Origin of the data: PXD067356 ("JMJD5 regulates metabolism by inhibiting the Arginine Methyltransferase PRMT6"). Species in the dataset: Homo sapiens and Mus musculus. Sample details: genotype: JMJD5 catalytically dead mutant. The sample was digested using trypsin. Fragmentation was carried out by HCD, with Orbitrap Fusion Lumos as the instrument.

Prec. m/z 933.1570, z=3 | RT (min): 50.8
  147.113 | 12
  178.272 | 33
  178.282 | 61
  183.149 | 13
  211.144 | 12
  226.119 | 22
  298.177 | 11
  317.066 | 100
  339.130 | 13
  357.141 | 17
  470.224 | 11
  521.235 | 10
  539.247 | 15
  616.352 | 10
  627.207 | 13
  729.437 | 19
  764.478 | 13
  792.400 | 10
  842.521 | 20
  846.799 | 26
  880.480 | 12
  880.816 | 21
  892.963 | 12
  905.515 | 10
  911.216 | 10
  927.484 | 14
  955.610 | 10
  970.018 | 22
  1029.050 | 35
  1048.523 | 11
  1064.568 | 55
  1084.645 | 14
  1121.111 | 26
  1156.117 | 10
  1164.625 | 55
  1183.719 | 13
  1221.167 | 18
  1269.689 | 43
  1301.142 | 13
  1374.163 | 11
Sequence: [+43.0058]-DTPLSLAC[+57.0215]SGGRQEVVELLLARGANK, high
Chemical formula: C117H201N37O40S | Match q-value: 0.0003
Assigned peaks:
m/z 1064.568: y20 2+
m/z 1164.625: y22 2+
m/z 1269.689: y24 2+
m/z 1029.050: y19 2+
m/z 846.799: y24 3+
m/z 1121.111: y21 2+
m/z 880.816: y25 3+ 13C
m/z 842.521: y8
m/z 729.437: y7
m/z 1221.167: y23 2+
m/z 357.141: b3
m/z 539.247: b5-H2O
m/z 1084.645: y10
m/z 927.484: p-NH3 3+
m/z 183.149: internal PL-CO
m/z 1183.719: y11
m/z 339.130: b3-H2O
m/z 147.113: y1
m/z 211.144: internal PL
m/z 880.480: y25 3+
m/z 470.224: b4
m/z 298.177: internal PLS
m/z 955.610: y9
m/z 616.352: y6
m/z 1156.117: y22-NH3 2+
m/z 905.515: y17 2+